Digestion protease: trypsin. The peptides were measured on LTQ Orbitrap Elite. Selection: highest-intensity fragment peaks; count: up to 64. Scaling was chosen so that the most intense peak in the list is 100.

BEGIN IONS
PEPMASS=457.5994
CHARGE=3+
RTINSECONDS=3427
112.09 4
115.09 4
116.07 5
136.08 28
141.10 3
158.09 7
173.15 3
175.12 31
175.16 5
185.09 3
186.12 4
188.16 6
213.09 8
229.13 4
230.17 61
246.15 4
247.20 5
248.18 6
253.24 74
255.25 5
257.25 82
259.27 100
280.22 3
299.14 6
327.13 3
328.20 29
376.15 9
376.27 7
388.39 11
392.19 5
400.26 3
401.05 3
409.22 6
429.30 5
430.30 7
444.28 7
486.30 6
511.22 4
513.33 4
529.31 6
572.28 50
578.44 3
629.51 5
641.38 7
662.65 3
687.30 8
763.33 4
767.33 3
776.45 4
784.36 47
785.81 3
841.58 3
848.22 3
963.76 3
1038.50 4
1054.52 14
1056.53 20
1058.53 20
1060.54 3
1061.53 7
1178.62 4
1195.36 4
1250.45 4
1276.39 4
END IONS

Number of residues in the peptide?
7 amino acid residues.

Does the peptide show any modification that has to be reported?
Yes. Modification list: a TMT 6/10/11-plex tag on the N-terminus and a TMT 6/10/11-plex tag on K1.

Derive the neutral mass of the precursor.
By the relation M = (m/z − 1.00728) × 3, M is 1369.776 Da.

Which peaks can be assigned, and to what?
230.17 whole tag; 572.28 y4; 784.36 y6; 175.12 y1; 136.08 immonium Y; 376.15 int. PDY; 687.30 y5; 158.09 y1-NH3; 409.22 y3; 392.19 y3-NH3; 229.13 y2-NH3; 246.15 y2; 112.09 immonium R-NH3; 767.33 y6-NH3; 400.26 b3^2

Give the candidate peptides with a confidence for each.
[TMT6plex]-K[TMT6plex]PDYYAR
Estimated confidence: 0.99

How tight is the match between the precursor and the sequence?
+0.3 ppm, based on a calculated m/z of 457.5993.

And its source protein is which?
N-acetylgalactosamine kinase (MGAL_10B066053, A0A8B6FKZ4), residues 31 to 37 (shared; other genes: 1).

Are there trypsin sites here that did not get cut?
It has none.

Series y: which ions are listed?
y1, y2, y3, y4, y5 and y6.